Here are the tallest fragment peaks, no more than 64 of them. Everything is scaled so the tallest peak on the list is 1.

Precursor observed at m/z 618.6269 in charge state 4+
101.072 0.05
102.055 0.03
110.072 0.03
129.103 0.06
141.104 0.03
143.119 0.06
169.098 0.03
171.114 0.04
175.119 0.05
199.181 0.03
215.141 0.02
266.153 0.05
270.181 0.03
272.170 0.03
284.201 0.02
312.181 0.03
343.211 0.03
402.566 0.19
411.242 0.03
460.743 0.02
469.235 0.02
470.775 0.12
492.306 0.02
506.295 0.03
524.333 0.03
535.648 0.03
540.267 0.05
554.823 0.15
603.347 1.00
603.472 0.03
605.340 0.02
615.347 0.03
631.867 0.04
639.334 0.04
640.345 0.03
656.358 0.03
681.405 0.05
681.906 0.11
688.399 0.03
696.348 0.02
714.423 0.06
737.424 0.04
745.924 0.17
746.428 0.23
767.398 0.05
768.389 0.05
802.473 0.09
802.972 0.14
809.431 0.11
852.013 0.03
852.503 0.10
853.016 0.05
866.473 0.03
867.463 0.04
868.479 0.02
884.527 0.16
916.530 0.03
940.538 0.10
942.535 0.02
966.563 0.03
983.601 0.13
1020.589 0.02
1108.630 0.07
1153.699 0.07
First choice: VGLPKFLEVIGLPPAPQMIKAPR (90%)
PTMs: none; Share of listed intensity explained: 58%; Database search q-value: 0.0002; Observed mass: 2470.478 Da; Order not shown by the fragments: V1-L3, P4-E8, P16-K20
Ions assigned:
101.07,imm(Q)
102.06,imm(E)
129.10,a2+
141.10,int PA-CO
143.12,int GL-CO
169.10,int PA
171.11,int GL
175.12,y1+
266.15,int PPA
270.18,b3+
272.17,y2+
343.21,y3+
402.57,y11+++
470.78,y8++
492.31,b9++
506.30,y9++
554.82,y10++
603.35,y11++
688.40,y13++
714.42,int PKFLEV
884.53,b8+
940.54,y8+
966.56,b9-NH3+
983.60,b9+
1108.63,y10+
1153.70,b11+

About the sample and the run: The sample originates from Desulfofundulus sp. TPOSR. Sample details: strain: TPOSR (DSM 110707); genome: GCF_011393055.1; material: cells; treatment: lactate (20 mM) as electron donor; time: mid-exponential phase. Digested with trypsin. Fragmentation by HCD; spectra measured on Orbitrap Exploris 480.